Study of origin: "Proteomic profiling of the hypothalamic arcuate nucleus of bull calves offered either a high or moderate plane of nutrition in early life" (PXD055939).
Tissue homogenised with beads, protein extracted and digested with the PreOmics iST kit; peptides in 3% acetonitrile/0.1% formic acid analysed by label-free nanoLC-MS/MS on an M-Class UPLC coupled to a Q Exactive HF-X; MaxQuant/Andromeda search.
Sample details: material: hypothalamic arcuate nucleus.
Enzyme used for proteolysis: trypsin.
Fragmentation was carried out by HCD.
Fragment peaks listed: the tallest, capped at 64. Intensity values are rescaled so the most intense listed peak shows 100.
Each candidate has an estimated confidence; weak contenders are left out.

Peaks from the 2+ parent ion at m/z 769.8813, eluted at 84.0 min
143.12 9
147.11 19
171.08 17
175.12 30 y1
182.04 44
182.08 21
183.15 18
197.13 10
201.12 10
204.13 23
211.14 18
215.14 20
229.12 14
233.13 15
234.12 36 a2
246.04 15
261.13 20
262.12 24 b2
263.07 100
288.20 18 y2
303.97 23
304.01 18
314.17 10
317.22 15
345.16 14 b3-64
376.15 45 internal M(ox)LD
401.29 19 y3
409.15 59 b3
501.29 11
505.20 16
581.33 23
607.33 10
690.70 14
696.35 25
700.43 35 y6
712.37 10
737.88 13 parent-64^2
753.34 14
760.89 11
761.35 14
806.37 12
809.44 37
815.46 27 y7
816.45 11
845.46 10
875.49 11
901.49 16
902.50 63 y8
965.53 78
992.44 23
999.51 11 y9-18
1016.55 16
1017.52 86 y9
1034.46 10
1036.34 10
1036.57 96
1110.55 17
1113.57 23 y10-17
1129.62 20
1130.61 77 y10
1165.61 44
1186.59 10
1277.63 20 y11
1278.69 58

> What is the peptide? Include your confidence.
NFM(ox)LDSN(deam)GELLIR
Certainty: very strong, 99%